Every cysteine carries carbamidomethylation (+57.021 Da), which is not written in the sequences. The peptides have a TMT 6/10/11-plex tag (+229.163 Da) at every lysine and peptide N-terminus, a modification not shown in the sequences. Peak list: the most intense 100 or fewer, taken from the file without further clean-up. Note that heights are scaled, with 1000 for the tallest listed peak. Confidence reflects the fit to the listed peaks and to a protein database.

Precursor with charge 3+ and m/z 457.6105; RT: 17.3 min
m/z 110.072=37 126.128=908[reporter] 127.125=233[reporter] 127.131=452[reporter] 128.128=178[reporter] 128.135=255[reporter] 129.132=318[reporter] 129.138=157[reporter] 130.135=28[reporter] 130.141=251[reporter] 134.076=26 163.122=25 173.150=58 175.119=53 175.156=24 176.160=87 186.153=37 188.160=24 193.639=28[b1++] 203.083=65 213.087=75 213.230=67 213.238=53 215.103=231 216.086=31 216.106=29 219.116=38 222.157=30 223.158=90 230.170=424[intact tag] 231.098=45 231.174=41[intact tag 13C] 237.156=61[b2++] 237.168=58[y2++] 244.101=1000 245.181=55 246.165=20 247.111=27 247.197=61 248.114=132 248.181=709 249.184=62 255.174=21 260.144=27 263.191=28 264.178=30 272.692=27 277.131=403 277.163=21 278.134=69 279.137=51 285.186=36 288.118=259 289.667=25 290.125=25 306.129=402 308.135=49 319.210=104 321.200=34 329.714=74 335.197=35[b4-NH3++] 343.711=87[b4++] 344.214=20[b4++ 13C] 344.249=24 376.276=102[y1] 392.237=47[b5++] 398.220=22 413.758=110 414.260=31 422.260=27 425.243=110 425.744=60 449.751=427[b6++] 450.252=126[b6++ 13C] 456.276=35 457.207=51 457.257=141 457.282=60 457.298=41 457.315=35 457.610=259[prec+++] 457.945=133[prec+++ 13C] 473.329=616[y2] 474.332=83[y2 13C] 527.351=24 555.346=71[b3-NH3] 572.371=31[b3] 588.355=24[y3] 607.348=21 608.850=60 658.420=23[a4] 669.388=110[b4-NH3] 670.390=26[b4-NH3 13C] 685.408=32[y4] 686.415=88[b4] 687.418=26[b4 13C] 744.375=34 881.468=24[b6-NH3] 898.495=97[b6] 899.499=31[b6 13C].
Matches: {"RSVNPDPK": "near certain, 99%"}
Modifications: only the fixed ones
Elemental formula: C54[13C]8H105N15[15N]2O17
Error: +1.0 ppm
Matched intensity: 51%
Neutral mass: 1369.810 Da
Stretches of unproven order: none

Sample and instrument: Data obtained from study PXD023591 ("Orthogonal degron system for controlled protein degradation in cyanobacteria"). Origin (species): Synechococcus elongatus PCC 7942 = FACHB-805. Sample details: strain: PCC 7942; method: TMT labelling, nanoLC-MS/MS Q Exactive HF-X, HCD DDA; mixed conditions: uninduced, 2 h induced, 4 h induced degron system (3 replicates each). Protease used: trypsin.